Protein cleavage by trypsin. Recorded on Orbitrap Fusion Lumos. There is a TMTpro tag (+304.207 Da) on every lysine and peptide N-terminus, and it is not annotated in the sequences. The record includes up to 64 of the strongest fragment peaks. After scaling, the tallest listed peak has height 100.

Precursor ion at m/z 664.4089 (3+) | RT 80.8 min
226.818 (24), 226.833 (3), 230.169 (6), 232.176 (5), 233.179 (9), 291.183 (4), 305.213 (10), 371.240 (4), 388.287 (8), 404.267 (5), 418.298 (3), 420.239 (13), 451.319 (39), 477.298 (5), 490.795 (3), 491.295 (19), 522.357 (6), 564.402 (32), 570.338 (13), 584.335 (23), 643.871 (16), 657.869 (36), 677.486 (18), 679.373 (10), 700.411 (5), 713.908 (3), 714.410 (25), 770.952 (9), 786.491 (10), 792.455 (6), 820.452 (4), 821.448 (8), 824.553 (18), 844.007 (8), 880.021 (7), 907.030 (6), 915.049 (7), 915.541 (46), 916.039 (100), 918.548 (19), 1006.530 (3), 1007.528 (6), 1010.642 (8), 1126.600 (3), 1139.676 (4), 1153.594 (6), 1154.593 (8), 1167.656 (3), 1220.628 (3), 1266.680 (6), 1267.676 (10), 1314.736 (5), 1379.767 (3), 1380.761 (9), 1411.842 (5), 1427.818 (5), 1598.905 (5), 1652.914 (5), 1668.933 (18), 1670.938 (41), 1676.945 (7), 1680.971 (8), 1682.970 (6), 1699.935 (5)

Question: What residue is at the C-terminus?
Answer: Residue: lysine (K).

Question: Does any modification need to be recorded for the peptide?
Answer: No, none.

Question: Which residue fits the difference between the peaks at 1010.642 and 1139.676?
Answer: It works out to 129.034, which fits glutamate (E) (residue mass 129.043).

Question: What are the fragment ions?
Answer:
451.32 → y1 +K
564.40 → y2 +L
677.49 → y3 +I
824.55 → y4 +F
1010.64 → y5 +W
1139.68 → y6 +E
570.34 → y6^2
786.49 → y7^2 +K
420.24 → b1 +D
491.30 → b3^2 +KE
1167.66 → b4 +W
584.34 → b4^2
1314.74 → b5 +F
657.87 → b5^2
1427.82 → b6 +I
714.41 → b6^2
770.95 → b7^2 +L
404.27 → y4-NH3^2
305.21 → tag ion

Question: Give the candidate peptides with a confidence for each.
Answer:
- DKEWFILK [99%]

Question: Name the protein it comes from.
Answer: PilZ domain-containing protein (Bd3100, Q6MIQ1), residues 93 to 100.

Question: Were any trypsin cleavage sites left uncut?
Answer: Cleavage was missed after K2, for a total of 1.

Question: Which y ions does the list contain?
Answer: y1, y2, y3, y4, y5, y6 and y7.

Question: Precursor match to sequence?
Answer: Computed m/z 664.4097, giving -1.2 ppm error.